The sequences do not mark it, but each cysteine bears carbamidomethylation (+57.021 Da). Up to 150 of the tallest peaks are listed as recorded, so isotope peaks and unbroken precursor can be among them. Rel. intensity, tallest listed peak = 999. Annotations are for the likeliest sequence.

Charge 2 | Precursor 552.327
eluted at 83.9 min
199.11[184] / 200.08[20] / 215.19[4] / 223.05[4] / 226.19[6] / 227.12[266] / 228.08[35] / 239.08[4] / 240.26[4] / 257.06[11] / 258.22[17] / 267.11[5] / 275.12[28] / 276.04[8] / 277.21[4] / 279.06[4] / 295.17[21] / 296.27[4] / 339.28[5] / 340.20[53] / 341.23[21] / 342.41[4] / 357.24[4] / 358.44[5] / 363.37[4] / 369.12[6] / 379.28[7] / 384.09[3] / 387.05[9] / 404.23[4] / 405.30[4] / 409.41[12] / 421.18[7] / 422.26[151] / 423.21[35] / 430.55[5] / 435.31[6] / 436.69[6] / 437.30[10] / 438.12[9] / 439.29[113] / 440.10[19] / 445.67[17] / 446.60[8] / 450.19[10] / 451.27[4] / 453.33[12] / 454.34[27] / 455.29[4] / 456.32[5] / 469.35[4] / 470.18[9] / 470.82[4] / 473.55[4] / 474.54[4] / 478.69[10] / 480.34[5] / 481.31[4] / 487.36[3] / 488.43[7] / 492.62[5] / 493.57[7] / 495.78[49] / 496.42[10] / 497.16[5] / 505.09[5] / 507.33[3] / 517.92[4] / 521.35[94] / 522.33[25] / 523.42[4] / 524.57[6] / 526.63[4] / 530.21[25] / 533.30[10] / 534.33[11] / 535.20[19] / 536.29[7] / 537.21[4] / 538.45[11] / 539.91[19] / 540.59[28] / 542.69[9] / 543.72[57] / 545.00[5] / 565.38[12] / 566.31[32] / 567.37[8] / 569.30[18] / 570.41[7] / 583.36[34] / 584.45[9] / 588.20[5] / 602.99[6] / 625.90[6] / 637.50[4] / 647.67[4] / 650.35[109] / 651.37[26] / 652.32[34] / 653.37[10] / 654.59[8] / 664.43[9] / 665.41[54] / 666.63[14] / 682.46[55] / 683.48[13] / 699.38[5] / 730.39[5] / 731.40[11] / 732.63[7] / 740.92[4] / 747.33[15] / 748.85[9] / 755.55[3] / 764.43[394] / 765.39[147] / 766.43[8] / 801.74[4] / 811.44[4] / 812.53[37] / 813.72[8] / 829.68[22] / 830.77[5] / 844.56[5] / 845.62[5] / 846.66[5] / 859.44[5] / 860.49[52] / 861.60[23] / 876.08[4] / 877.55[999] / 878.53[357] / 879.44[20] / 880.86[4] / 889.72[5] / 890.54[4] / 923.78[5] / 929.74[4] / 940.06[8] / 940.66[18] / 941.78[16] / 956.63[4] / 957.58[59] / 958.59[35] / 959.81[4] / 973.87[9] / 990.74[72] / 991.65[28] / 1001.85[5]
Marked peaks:
m/z 275.12: y2
m/z 422.26: y3
m/z 521.35: y4
m/z 650.35: y5
m/z 764.43: y6
m/z 877.55: y7
m/z 439.29: y7^2
m/z 990.74: y8
m/z 495.78: y8^2
m/z 227.12: b2
m/z 340.20: b3
m/z 454.34: b4
m/z 583.36: b5
m/z 682.46: b6
m/z 957.58: b8
m/z 860.49: y7-NH3
m/z 566.31: b5-NH3
m/z 665.41: b6-NH3
m/z 812.53: b7-NH3
m/z 199.11: a2
m/z 423.21: y3+i
m/z 455.29: b4+i
m/z 522.33: y4+i
m/z 567.37: b5-NH3+i
m/z 584.45: b5+i
m/z 651.37: y5+i
m/z 683.48: b6+i
m/z 765.39: y6+i
m/z 813.72: b7-NH3+i
m/z 861.60: y7-NH3+i
m/z 878.53: y7+i
m/z 958.59: b8+i
m/z 991.65: y8+i
Possible peptides:
1) ILLNEVFQK: 0.99
Modified residues: none | Formula: C52H86N12O14 | Explained intensity: 78% | Bonds covered: 8 of 8 | Protein match: Two-component system response regulator (Stage 0 sporulation protein F) (HNR31_001220, A0A7W0BYD2) | Observed mass: 1102.639 Da | Order not fixed by the main ion series: none

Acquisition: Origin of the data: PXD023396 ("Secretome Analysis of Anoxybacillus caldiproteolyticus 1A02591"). Species of origin: Thermaerobacillus caldiproteolyticus. Secreted proteases of a thermophilic deep-sea hydrothermal vent bacterium were surveyed to understand its role in organic nitrogen degradation. The strain was grown in casein medium and the culture supernatant proteome was analysed in a single run. Culture supernatant after 12 h at 55°C in casein medium; proteins precipitated with TCA/acetone, denatured in guanidine-HCl, reduced, alkylated, trypsin digested, ZipTip C18 desalted; LC-MS/MS on LTQ Orbitrap Elite. Experimental condition: strain: 1A02591; material: culture supernatant (secretome); medium: casein medium (0.3% casein, 0.2% yeast extract, artificial seawater, pH 7.5); time: 12 h growth at 55°C; extract: TCA/acetone precipitated proteins, trypsin digest; genome: JAEILW000000000. The peptides come from proteins digested with trypsin. Acquired on LTQ Orbitrap Elite with CID. Fragments were measured at unit resolution, so match them within 0.5 m/z.